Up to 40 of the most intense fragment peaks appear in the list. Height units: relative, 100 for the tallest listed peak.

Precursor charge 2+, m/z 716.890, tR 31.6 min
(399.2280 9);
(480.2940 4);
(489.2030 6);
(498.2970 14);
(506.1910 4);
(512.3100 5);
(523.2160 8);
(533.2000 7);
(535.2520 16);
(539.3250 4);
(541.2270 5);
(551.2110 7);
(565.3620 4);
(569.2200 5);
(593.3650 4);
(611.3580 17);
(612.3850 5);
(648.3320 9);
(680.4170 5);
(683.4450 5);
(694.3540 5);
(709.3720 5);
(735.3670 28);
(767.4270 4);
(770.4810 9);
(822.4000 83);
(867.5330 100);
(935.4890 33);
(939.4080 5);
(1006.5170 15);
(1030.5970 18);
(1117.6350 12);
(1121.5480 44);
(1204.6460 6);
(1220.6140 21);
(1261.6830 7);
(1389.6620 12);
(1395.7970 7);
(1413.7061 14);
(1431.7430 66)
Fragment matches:
535.25	y5
648.33	y6
735.37	y7
822.40	y8
935.49	y9
1006.52	y10
1121.55	y11
1220.61	y12
498.30	b5
593.37	b6-18
767.43	b8-18
399.23	internal LVDA
Best match: VLVDALSSLSASDR
How sure: almost certain, 99%
PTMs: none | Backbone bonds with an ion: 8 of 13

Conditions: The sample is from Phytophthora nicotianae. Sample details: material: zoospore flagella membrane fraction; time: zoospore stage; medium: V8 liquid medium, then 2% water agar for 7 days, zoospores released in water; extract: membrane-enriched (Mem-PER), SDS-PAGE gel band in-gel tryptic digest. Proteins were cut into peptides with trypsin. Run on timsTOF Pro.